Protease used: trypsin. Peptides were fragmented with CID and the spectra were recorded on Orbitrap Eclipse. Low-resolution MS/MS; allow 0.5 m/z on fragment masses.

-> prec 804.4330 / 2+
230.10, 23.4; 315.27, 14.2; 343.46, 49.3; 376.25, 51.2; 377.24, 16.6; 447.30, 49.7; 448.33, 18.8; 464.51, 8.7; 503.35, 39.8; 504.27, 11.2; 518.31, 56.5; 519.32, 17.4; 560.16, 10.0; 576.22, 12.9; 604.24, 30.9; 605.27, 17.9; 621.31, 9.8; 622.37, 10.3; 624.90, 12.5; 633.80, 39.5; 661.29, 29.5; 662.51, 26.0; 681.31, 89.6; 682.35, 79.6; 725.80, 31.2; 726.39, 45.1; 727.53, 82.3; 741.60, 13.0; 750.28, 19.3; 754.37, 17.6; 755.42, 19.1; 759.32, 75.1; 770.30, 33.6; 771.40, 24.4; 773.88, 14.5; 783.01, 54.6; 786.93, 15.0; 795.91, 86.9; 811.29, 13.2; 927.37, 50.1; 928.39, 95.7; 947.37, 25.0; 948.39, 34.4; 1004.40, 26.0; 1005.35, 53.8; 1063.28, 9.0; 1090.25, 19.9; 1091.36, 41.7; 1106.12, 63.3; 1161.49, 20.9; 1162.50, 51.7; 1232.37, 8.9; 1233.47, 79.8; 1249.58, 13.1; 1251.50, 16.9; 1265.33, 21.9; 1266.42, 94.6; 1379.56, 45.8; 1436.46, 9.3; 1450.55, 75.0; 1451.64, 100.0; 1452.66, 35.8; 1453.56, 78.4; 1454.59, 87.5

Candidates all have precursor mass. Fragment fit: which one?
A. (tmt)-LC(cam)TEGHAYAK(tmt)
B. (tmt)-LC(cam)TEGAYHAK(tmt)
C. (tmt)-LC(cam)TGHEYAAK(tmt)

C = (tmt)-LC(cam)TGHEYAAK(tmt).

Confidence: very strong
Fragment ions: 376.25 y1, 447.30 y2, 518.31 y3, 681.31 y4, 947.37 y6, 1004.40 y7, 633.80 y9²⁺, 343.46 b1, 503.35 b2, 604.24 b3, 661.29 b4, 927.37 b6, 464.51 b6²⁺, 1090.25 b7, 1161.49 b8, 1232.37 b9, 315.27 a1, 576.22 a3, 377.24 y1 iso1, 448.33 y2 iso1, 504.27 b2 iso1, 519.32 y3 iso1